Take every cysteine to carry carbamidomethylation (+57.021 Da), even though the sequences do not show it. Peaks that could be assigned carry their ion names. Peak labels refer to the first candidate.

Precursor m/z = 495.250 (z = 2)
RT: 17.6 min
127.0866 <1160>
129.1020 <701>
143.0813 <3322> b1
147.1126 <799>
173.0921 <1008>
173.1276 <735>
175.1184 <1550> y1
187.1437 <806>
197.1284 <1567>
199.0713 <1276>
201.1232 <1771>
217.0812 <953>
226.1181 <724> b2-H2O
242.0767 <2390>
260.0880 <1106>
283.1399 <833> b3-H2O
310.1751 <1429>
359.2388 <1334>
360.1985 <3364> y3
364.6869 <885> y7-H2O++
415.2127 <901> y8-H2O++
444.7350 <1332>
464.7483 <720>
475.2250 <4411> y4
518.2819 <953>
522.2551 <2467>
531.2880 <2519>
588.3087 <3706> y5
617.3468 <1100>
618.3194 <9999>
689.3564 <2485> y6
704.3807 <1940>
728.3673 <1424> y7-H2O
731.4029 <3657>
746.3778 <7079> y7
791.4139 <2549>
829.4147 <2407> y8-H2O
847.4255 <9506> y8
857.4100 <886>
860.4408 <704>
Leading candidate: (+43.01)-VTGTLDANR, probability 90%
PTMs: carbamylation on the N-terminus
Elemental formula: C39H68N14O16
Matched intensity: 48%
From protein: Fascin (FSCN1, Q16658)
Protein positions: 400-408
Taxon: Homo sapiens

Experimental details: The analysed material came from Homo sapiens. Sample details: run type: fraction series; strain: HEK293; material: cells; fraction: 03. The protease used was trypsin. Fragmentation by HCD.